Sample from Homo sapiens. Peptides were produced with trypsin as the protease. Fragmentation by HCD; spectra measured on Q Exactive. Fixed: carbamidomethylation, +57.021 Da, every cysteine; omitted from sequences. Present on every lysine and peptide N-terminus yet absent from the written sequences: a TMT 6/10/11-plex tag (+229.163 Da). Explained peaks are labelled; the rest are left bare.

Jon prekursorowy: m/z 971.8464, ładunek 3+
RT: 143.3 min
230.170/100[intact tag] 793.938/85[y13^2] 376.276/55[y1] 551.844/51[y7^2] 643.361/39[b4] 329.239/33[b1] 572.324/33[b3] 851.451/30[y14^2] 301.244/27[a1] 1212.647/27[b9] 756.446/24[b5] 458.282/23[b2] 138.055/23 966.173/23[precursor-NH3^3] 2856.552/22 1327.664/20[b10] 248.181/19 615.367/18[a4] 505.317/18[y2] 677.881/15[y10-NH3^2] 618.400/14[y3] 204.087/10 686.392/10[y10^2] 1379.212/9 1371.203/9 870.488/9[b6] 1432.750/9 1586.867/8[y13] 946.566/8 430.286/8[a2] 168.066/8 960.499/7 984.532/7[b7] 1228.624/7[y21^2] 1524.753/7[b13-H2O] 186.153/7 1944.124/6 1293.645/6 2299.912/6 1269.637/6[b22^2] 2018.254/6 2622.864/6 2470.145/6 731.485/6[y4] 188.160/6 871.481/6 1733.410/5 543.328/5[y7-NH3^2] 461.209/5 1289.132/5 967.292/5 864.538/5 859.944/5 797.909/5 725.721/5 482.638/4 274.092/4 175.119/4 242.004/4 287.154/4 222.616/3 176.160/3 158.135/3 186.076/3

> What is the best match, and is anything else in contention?
VENALNNLDDGASPGDRQSLLEK
ID confidence: 99%